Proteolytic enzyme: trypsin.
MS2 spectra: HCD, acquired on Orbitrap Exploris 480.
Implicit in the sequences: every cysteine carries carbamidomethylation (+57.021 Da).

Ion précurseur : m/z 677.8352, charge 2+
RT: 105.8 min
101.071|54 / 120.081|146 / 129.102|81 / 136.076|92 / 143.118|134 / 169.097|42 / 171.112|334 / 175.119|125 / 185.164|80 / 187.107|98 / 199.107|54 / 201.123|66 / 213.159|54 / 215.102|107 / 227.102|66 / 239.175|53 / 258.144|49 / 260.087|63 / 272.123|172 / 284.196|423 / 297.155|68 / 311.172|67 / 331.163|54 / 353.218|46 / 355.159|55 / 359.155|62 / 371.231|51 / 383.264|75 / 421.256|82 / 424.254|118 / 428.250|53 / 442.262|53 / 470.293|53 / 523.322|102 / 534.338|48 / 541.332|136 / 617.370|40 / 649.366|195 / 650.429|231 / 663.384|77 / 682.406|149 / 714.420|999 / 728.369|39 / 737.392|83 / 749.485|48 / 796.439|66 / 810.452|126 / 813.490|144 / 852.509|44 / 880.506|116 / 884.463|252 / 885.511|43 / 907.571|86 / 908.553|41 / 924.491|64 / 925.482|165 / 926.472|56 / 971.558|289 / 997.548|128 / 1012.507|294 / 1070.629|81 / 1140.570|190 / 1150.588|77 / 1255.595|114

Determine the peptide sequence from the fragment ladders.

Precursor m/z = 677.8352, charge = 2+, neutral mass = 1353.656 Da.

y ladder (C-terminus first), start = water + proton (19.018):
y1 175.119: +156.101 = R
y3 421.256: +246.137 = a gap (could be F + V, in either order)
y4 534.338: +113.082 = L/I
y5 663.384: +129.046 = E
y6 810.452: +147.068 = F
y7 925.482: +115.030 = D
y8 1012.507: +87.025 = S
y 1140.570: +128.063 = a gap (could be Q, or A + G, in either order)
y 1255.595: +115.025 = D
How far from the last y ion to MH+? 99.07 = V

b ladder, read from the N-terminal end, beginning with a proton (1.007):
b2 215.102: +214.095 = a gap (could be D + V, in either order)
b3 272.123: +57.021 = G

The complement of y 1012.507 lies 71.04 from b 272.123: A

Putting the steps together: VDGASDFEL[246.137]R. This is not a full sequence. I and L are not distinguished.

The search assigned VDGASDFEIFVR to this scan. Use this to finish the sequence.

The gap of 246.137 is FV, calculated 246.137.
Total: 1353.656 Da calculated, 1353.656 Da from the precursor.

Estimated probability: 99%
Explained peaks: 120.08 -> Imm-F; 175.12 -> y1; 187.11 -> a2; 215.10 -> b2; 272.12 -> b3; 421.26 -> y3; 534.34 -> y4; 663.38 -> y5; 810.45 -> y6; 925.48 -> y7; 1012.51 -> y8; 1140.57 -> y10; 1255.60 -> y11
Likely interfering peptide: AVLVSAVPPLM(ox)LK (2+), giving 171.11 -> b2; 284.20 -> b3; 383.26 -> b4; 541.33 -> b6; 617.37 -> y5; 714.42 -> y6; 813.49 -> y7; 971.56 -> y9; 1070.63 -> y10